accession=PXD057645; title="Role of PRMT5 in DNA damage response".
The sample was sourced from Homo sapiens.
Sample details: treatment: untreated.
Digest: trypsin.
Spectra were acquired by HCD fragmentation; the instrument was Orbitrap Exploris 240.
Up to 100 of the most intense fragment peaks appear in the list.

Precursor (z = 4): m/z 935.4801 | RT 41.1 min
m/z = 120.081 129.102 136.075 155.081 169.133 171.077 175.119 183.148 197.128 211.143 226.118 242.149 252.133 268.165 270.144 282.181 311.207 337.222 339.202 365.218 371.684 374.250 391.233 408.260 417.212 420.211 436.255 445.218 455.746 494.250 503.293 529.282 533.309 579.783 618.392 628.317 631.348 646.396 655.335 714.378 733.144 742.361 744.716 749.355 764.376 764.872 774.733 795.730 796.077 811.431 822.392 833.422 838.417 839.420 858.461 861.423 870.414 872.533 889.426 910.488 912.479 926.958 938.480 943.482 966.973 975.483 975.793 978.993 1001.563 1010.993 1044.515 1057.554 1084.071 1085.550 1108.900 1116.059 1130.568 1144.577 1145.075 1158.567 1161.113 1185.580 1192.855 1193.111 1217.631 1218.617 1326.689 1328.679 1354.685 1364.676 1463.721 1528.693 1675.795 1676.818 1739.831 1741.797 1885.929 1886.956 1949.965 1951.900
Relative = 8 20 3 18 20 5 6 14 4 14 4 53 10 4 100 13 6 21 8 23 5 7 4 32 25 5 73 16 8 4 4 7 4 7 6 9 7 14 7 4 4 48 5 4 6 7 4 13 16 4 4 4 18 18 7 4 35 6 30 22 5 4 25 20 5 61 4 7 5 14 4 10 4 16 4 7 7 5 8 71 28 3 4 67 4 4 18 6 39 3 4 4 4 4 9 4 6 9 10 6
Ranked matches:
- [Acetyl]-AGVFPYRGPGNPVPGPLAPLPDYM[Oxidation]SEEKLQEKAR: 0.99
Modified residues: acetylation on the N-terminus and oxidation on M24
Formula: C169H260N44O50S
Calculated monoisotopic mass: 3737.8876 Da
Precursor error: +1.0 ppm
Explained intensity: 68%
Backbone bonds with an ion: 24 of 33
Protein match: Pre-mRNA-processing-splicing factor 8 (PRPF8, Q6P2Q9)
Order taken from the database: A1-G2, P5-R7, G8-P9, P16-L17, P21-D22, S25-E26, K28-L29, K32-A33
Explained peaks:
b3 270.144
int PGPLA 436.255
b11 1158.567
y21^2 1193.111
y16^2 975.483
a3 242.149
b13 1354.685
y14^2 870.414
y21-CH4SO^2 1161.113
b4 417.212
int PGPL 365.218
int PV-CO 169.133
y16-CH4SO^2 943.482
int GP 155.081
a13 1326.689
y14-CH4SO^2 838.417
int PL-CO 183.148
y17^2 1010.993
int PL 211.143
y21^3 795.730
int PLA 282.181
b3-H2O 252.133
y16 1949.965
b12^2 628.317
y14 1739.831
b19 1886.956
int GPLA 339.202
y20^2 iso1 1145.075
imm(F) 120.081
b11^2 579.783
y5 631.348
a11 1130.568
y19^2 1116.059
y3 374.250
y12^2 iso1 764.872
y7 872.533
y1 175.119
y12^2 764.376
y20^2 1144.577
y8 1001.563
y16-NH3^2 966.973
b2 171.077
b9^2 494.250
int GPL 268.165
y4 503.293
y14-H2O^2 861.423
int PGPLAP 533.309
y15^2 926.958
y10 1217.631
int PV 197.128
b10 1044.515
b7 833.422
y19-CH4SO^2 1084.071
y11 1364.676
imm(Y) 136.075